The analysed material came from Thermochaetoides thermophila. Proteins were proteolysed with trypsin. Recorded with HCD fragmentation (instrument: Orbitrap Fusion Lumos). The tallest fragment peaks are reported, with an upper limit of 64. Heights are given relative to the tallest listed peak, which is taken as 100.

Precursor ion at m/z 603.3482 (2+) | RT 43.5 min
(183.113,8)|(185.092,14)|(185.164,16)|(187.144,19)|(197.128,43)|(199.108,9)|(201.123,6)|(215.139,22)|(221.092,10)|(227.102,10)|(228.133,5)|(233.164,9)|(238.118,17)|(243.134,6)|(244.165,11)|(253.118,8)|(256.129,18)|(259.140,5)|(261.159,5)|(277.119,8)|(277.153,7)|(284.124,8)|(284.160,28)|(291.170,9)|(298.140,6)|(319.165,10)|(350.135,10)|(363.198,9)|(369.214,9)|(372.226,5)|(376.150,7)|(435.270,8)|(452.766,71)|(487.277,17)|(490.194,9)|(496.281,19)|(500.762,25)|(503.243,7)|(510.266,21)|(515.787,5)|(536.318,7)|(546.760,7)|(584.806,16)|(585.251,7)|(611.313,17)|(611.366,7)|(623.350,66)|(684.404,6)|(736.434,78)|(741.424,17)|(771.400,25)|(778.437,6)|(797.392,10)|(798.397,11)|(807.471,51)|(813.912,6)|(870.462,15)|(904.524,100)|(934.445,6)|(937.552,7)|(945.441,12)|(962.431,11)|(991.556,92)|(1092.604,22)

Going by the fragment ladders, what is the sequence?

The precursor's neutral mass is 1204.682 Da, given m/z 603.3482 and charge 2+.

Here is the y series, read from the C-terminus and starting from water plus a proton (19.018):
y? 435.270: +416.252 = residues not identified by this step
y? 536.318: +101.048 = T
y? 623.350: +87.032 = S
y? 736.434: +113.084 = L/I
y? 807.471: +71.037 = A
y? 904.524: +97.053 = P
y? 991.556: +87.032 = S
y? 1092.604: +101.048 = T
From: last y ion; to: whole peptide (MH+); difference: 113.09 = L/I

Reading, N- to C-terminus: LTSPALST(416.252 Da) (unresolved stretches are given as masses). L is written for L/I.

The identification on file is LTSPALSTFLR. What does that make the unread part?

Gap 416.252 -> FLR (416.254)
Its calculated mass is 1204.682 Da, and the precursor gives 1204.682.

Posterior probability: 99%
Explained peaks: [(435.27, "y3 +FLR"), (536.32, "y4 +T"), (623.35, "y5 +S"), (736.43, "y6 +L"), (807.47, "y7 +A"), (904.52, "y8 +P"), (452.77, "y8^2+"), (991.56, "y9 +S"), (496.28, "y9^2+"), (1092.60, "y10 +T"), (215.14, "b2 +LT"), (487.28, "y9-H2O^2+"), (197.13, "b2-H2O"), (284.16, "b3-H2O"), (187.14, "a2"), (183.11, "int(LS-H2O)"), (185.09, "int(SP)"), (201.12, "int(LS)"), (233.16, "int(FL-CO)"), (238.12, "int(SPA-H2O)"), (256.13, "int(SPA)"), (261.16, "int(FL)"), (369.21, "int(SPAL)")]